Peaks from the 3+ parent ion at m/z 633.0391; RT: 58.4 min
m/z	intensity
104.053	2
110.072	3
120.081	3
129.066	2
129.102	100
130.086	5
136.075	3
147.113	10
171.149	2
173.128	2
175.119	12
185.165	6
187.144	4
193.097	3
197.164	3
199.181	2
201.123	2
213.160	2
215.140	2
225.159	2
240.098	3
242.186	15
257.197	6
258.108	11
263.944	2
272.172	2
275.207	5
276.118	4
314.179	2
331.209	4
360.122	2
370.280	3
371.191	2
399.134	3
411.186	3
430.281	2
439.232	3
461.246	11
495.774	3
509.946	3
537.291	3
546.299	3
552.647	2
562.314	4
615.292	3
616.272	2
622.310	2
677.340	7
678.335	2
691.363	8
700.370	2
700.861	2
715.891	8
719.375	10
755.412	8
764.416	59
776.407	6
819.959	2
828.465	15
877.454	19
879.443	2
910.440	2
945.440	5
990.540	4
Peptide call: LKKPPTDEELKETIKK
Posterior probability: 0.90
Formula: C85H149N21O27; Explained intensity: 57%; Protein match: Protein DEK (DEK, P35659); Protein positions: 316-331; Organism: Homo sapiens
Assignments:
* 147.113 = y1
* 275.207 = y2
* 430.281 = y7^2
* 715.891 = y12^2
* 764.416 = y13^2
* 509.946 = y13^3
* 828.465 = y14^2
* 552.647 = y14^3
* 242.186 = b2
* 370.280 = b3
* 755.412 = b13^2
* 129.102 = y1-H2O
* 130.086 = y1-NH3
* 257.197 = y2-H2O
* 819.959 = y14-NH3^2
* 225.159 = b2-NH3
* 411.186 = internal PPTD

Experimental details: The sample is from Homo sapiens. Experimental condition: strain: primary erythroid progenitor (CFU-E) cells; material: whole cell lysate; clinical group: healthy donor; treatment: unstimulated, growth factor deprived; method: label-free LC-MS/MS, Q Exactive. Proteins were subjected to digestion with trypsin. The fragments were produced by HCD.